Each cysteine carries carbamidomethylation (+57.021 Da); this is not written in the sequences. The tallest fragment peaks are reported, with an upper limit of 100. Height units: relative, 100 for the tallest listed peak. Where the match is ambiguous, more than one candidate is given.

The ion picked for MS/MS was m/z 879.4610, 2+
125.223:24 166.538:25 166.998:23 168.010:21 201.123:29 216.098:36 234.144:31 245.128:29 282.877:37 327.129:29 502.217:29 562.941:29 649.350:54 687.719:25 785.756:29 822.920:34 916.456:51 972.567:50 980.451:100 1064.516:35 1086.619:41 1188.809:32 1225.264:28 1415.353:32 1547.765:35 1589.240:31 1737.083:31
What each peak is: 234.144: y2, 649.350: y6, 972.567: y9, 1086.619: y10, 1547.765: y15, 822.920: y16 2+, 327.129: int PGGD
Best candidate: LPGGDMTNPLLNTSLSK - 0.90
Elemental formula: C75H128N20O26S | Calculated monoisotopic mass: 1756.9029 Da | Mass error: +2.6 ppm | Share of listed intensity explained: 29% | Cleavages seen: 6 of 16 | Protein: Im:7138535 (im:7138535, A0A671WVP8) | Observed mass: 1756.907 Da

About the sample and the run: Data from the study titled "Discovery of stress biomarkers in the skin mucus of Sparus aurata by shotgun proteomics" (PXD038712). The sample under study is from Sparus aurata. Sample conditions: material: skin mucus; treatment: hypoxia. Enzyme used for proteolysis: trypsin. The data come from Q Exactive.